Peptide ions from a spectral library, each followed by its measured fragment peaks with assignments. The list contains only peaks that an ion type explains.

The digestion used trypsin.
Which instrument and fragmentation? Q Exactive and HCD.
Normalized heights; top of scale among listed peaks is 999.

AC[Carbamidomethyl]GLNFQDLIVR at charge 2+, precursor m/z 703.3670
175.12; 318 y1
204.08; 172 a2
218.06; 93 internal C[Carbamidomethyl]G
232.08; 307 b2
274.19; 143 y2
289.10; 614 b3
387.27; 127 y3
500.35; 298 y4
615.38; 273 y5
743.44; 555 y6
890.51; 680 y7
987.52; 131 y8-17
1004.55; 999 y8
1157.64; 83 y10-17
1174.65; 870 y10
Reliability: 99%

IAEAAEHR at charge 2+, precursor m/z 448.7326
102.06; 102 Imm-E
110.07; 126 Imm-H
112.09; 27 Imm-R-17
157.13; 628 a2
158.09; 27 y1-17
173.09; 123 internal AE-28
175.12; 339 y1
185.13; 578 b2
201.09; 193 internal AE
256.63; 42 y4^2
267.11; 24 internal EH
272.12; 86 internal AEA
292.15; 92 y5^2
295.15; 57 y2-17
312.18; 424 y2
314.17; 104 b3
347.67; 251 y6-18^2
356.67; 40 y6^2
392.19; 128 y7^2
441.22; 138 y3
512.26; 357 y4
566.27; 29 y5-17
583.29; 690 y5
694.33; 146 y6-18
695.32; 79 y6-17
712.34; 999 y6
783.37; 979 y7
Reliability: 99%

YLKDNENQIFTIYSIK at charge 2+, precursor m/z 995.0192
120.08; 76 Imm-F
129.10; 999 y1-18
130.09; 120 y1-17
136.08; 340 Imm-Y
147.11; 275 y1
242.19; 72 y2-18
249.16; 301 a2
251.10; 48 internal YS
260.20; 149 y2
277.15; 139 b2
347.23; 268 y3
510.29; 369 y4
520.28; 123 b4
623.38; 130 y5
674.83; 46 b11-18^2
724.43; 211 y6
763.36; 63 b6
856.95; 283 y14^2
871.50; 260 y7
877.40; 40 b7
913.48; 49 y15^2
984.57; 97 y8
986.51; 63 prec-17^2
988.43; 45 b8-17
1005.46; 67 b8
1101.50; 41 b9-17
1112.64; 89 y9
1118.54; 69 b9
1119.54; 70 b9 iso1
1226.67; 134 y10
1265.63; 45 b10
1349.66; 52 b11-17
1355.71; 67 y11
1366.66; 88 b11
1469.74; 104 y12
1479.76; 48 b12
1567.76; 50 y13-17
1584.80; 162 y13
1712.87; 43 y14
Reliability: 99%

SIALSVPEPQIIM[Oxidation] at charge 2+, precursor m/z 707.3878
166.05; 701 y1
173.13; 492 a2
201.12; 656 b2
215.14; 69 y2-64
254.15; 268 b3-18
272.16; 770 b3
279.14; 449 y2
324.16; 63 internal PEP
339.20; 812 internal PQI
357.25; 66 a4
367.23; 66 b4-18
385.24; 87 b4
392.22; 100 y3
452.21; 340 internal PEPQ
452.29; 364 internal PQII
454.27; 135 b5-18
472.28; 71 b5
520.28; 60 y4
553.34; 241 b6-18
565.30; 533 internal PEPQI
617.33; 999 y5
650.38; 92 b7-18
678.38; 257 internal PEPQII
779.43; 103 b8-18
843.43; 517 y7
Reliability: 99%

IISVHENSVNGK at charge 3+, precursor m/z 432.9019
110.07; 518 Imm-H
129.10; 482 y1-18
130.09; 203 y1-17
147.11; 318 y1
186.12; 75 y2-18
187.11; 112 y2-17
199.18; 599 a2
201.12; 71 internal IS
204.13; 339 y2
227.18; 83 b2
237.14; 60 internal VH
267.11; 134 internal HE
301.15; 174 y3-17
306.16; 116 internal SVH-18
318.18; 245 y3
324.17; 175 internal SVH
442.72; 999 y8^2
453.21; 78 internal SVHE
492.25; 88 y9^2
504.28; 87 y5
527.25; 79 y10-17^2
535.77; 380 y10^2
583.79; 62 y11-17^2
592.31; 166 y11^2
618.32; 235 y6
729.35; 69 y7-18
730.34; 75 y7-17
747.36; 437 y7
867.40; 97 y8-17
884.42; 301 y8
Reliability: 99%

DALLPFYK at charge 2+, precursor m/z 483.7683
120.08; 38 Imm-F
129.10; 88 y1-18
130.09; 52 y1-17
136.08; 56 Imm-Y
147.11; 108 y1
157.13; 34 internal AL-28
159.08; 740 a2
169.06; 18 b2-18
183.15; 32 internal LP-28
185.13; 24 internal AL
187.07; 507 b2
199.18; 140 internal LL-28
211.14; 67 internal LP
217.13; 165 internal PF-28
227.18; 49 internal LL
245.13; 350 internal PF
272.16; 81 a3
277.65; 42 y4^2
282.14; 22 b3-18
292.17; 50 y2-18
300.16; 276 b3
310.18; 509 y2
324.23; 17 internal LLP
358.21; 49 internal LPF
408.19; 192 internal PFY
457.24; 145 y3
521.28; 52 internal LPFY
536.29; 30 y4-18
554.30; 999 y4
667.38; 313 y5
780.47; 146 y6
Reliability: 99%